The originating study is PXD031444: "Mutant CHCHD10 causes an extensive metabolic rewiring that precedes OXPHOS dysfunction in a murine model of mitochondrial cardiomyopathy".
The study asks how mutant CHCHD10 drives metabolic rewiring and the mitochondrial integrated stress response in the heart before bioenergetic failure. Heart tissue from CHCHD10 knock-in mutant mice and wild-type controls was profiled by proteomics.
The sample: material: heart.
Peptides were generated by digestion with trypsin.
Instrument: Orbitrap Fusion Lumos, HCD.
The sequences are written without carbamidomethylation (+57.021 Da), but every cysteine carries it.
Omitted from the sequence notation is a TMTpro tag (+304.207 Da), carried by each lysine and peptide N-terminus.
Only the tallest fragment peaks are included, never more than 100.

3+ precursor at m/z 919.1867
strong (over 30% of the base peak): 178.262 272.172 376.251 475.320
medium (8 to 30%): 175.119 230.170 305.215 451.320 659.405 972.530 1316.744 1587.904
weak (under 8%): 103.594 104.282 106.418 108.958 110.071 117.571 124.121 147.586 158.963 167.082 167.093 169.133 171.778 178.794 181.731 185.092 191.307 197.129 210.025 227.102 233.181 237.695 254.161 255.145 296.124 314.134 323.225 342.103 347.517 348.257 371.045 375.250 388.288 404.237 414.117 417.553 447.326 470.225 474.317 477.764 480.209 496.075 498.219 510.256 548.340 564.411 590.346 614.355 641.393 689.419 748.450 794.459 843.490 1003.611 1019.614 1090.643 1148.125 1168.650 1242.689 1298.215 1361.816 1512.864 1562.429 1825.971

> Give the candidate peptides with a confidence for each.
AVPSPSEPVPESGVVSIKDPR 99%

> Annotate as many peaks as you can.
167.082: internal PS-H2O
169.133: internal VP-CO
175.119: y1
185.092: internal PS
197.129: internal VP
227.102: internal EP
254.161: y2-H2O
255.145: y2-NH3
272.172: y2
296.124: internal PSE-H2O
305.215: cleaved tag
314.134: internal PSE
348.257: a1
376.251: b1
447.326: a2
470.225: internal PESGV
475.320: b2
498.219: internal PSPSE
510.256: internal PSEPV
548.340: internal KD
641.393: b4-H2O
659.405: b4
748.450: internal SIKD
794.459: y12(2+)
843.490: b6
972.530: b7
1019.614: y6
1168.650: b9
1242.689: b19(2+)
1361.816: y10
1587.904: y12

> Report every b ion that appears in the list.
b1, b2, b4, b6, b7, b9 and b19.